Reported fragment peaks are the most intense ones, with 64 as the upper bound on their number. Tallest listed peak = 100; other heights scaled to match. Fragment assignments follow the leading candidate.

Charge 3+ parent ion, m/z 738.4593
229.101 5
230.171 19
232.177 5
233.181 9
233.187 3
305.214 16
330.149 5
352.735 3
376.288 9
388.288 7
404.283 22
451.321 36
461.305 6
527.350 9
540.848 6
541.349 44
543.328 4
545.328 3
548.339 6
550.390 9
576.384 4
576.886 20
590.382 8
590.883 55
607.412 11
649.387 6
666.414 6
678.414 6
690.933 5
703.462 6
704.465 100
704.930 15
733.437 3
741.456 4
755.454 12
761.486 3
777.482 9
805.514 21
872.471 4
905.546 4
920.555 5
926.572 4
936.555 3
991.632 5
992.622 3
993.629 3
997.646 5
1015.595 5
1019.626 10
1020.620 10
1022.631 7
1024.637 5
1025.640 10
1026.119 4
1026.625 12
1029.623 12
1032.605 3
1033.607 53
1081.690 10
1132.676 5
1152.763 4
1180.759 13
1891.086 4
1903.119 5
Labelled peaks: y1 +K[TMTpro] 451.321, y2 +V 550.390, y3 +G 607.412, y4 +P 704.465, y4^2 352.735, y5 +T 805.514, y6 +M 936.555, y7 +P 1033.607, y8 +V 1132.676, y12^2 905.546, b1 +[TMTpro]-V 404.283, b2 +G 461.305, b3 +S 548.339, b4 +T 649.387, b5 +K[TMTpro] 1081.690, b5^2 541.349, b6 +V 1180.759, b6^2 590.883, b8^2 +PM 704.930, b9^2 +T 755.454, y3-NH3 590.382, y7-H2O 1015.595, a1 376.288, a6 1152.763, internal-PM 229.101, internal-PMT 330.149, internal-GSTK[TMTpro] 678.414, whole tag 305.214
Candidate peptides:
#1 [TMTpro]-VGSTK[TMTpro]VPMTPGVK[TMTpro] (0.99)
Mods: a TMTpro tag on the N-terminus, a TMTpro tag on K5 and a TMTpro tag on K13
Matched intensity: 68%
Backbone bonds with an ion: 12 of 12
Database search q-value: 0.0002
Source protein: Sarcoplasmic/endoplasmic reticulum calcium ATPase 2 (Atp2a2, O55143)
Location: 529-541
Taxon: Mus musculus
Neutral mass: 2212.356 Da

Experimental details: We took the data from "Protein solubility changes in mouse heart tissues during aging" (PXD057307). Organism(s): Mus musculus. Sample conditions: material: heart tissue; fraction: 40. Proteolysis: trypsin. The mass spectrometer used was Q Exactive HF, with HCD as the fragmentation method.